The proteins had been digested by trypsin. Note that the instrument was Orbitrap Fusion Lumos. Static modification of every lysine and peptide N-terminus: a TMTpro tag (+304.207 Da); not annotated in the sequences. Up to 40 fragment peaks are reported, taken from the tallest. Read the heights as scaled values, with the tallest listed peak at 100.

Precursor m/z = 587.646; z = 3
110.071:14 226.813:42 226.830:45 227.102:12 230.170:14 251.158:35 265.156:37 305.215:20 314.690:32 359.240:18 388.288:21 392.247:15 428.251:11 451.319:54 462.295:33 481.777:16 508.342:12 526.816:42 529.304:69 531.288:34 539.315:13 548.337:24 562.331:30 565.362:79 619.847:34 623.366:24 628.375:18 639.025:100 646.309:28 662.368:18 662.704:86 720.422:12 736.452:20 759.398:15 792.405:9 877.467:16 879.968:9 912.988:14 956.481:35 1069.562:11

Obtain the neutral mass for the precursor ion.
That works out to 1759.916 Da: (m/z − 1.00728) × 3.

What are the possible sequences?
SHVINM(+15.99)LDGDALR (0.99)

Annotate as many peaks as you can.
m/z 359.240: y3
m/z 531.288: y5
m/z 646.309: y6
m/z 759.398: y7
m/z 392.247: b1
m/z 529.304: b2
m/z 265.156: b2(2+)
m/z 628.375: b3
m/z 314.690: b3(2+)
m/z 428.251: b5(2+)
m/z 956.481: y9-CH4SO
m/z 1069.562: y10-CH4SO
m/z 110.071: Imm-H
m/z 305.215: cleaved tag

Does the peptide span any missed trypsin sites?
Zero.

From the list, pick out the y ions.
y3, y5, y6 and y7.